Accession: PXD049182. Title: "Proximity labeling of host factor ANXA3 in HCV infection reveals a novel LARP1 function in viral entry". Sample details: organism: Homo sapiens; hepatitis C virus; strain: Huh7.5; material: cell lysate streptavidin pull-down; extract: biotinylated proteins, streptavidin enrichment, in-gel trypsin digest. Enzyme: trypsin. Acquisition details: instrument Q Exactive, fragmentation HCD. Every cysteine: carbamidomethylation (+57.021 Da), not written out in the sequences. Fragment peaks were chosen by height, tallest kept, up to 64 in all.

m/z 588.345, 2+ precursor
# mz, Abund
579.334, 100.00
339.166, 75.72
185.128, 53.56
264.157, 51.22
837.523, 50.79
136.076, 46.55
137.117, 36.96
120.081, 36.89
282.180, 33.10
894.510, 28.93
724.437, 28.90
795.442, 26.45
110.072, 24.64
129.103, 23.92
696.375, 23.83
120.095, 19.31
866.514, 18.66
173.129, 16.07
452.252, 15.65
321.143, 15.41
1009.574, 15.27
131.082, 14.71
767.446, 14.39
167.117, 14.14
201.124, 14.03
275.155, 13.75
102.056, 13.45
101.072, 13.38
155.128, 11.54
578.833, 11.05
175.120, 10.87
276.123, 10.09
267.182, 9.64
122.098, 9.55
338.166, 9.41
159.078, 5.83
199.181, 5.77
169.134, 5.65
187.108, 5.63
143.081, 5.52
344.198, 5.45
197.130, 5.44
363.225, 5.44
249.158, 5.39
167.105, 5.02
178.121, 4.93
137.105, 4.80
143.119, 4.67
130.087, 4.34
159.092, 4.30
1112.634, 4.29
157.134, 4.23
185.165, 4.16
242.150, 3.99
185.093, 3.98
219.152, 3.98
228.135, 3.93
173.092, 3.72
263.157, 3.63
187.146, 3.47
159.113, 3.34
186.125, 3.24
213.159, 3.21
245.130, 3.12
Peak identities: [(120.081, "imm(F)"), (167.117, "y1-H2O+"), (169.134, "int VP-CO"), (185.128, "y1+"), (197.130, "int VP"), (245.130, "int PF"), (275.155, "b5++"), (282.180, "y2+"), (339.166, "b3+"), (344.198, "int PFV"), (452.252, "b4+"), (579.334, "parent-H2O++"), (696.375, "b6+"), (724.437, "y6+"), (767.446, "a7+"), (795.442, "b7+"), (837.523, "y7+"), (866.514, "a8+"), (894.510, "b8+"), (1009.574, "y9+")]
Suggested sequence: R(+10.01)GDLPFVVPR(+10.01)
P(correct): 0.99
PTMs: a heavy SILAC label on R1 and a heavy SILAC label on R10
Formula: C41[13C]12H86N8[15N]8O13
Monoisotopic mass: 1174.6726 Da
Bond coverage: 8 of 9
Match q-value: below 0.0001
From protein: Myosin-9 (MYH9, P35579)
Neutral mass: 1174.675 Da